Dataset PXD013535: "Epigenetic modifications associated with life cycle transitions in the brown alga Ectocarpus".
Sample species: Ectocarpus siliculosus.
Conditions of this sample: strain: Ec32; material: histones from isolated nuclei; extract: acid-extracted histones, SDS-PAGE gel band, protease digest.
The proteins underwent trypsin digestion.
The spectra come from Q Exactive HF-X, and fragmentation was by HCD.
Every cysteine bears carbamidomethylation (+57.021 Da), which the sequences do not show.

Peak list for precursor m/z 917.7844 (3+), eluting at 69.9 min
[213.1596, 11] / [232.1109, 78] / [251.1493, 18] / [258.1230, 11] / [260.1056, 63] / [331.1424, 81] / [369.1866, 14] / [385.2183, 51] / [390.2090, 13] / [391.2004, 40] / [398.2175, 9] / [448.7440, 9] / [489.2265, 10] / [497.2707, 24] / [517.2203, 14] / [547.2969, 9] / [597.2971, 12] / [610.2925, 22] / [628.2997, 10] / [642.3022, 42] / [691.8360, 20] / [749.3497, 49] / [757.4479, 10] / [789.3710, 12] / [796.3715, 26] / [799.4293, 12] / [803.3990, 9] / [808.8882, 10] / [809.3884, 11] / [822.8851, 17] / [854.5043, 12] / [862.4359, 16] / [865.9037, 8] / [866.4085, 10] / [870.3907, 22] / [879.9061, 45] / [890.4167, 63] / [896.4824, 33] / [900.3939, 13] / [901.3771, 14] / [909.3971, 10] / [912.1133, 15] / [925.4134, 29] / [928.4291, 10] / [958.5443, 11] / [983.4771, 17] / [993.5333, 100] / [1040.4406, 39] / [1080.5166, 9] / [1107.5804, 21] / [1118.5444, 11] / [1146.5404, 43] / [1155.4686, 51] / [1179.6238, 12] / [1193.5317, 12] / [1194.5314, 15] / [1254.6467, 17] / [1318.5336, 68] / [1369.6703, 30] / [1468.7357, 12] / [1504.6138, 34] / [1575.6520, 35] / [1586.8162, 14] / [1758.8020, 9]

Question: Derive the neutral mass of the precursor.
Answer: Using (m/z − 1.00728) × 3, the mass is 2750.331 Da.

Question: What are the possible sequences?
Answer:
1. RLDPDTGDIYHVDFNPPPAEIVDR, 0.99

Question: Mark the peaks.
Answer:
ion	m/z
y7+	799.43
y8+	896.48
y8++	448.74
y9+	993.53
y9++	497.27
y10+	1107.58
y11+	1254.65
y12+	1369.67
y13+	1468.74
y14++	803.40
b3+	385.22
b5+	597.30
b8+	870.39
b9+	983.48
b10+	1146.54
b11++	642.30
b12++	691.84
b13++	749.35
b14++	822.89
b15+	1758.80
b15++	879.91
b16++	928.43
a10+	1118.54
p-NH3+++	912.11
int. IV	213.16

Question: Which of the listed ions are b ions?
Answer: b3, b5, b8, b9, b10, b11, b12, b13, b14, b15 and b16.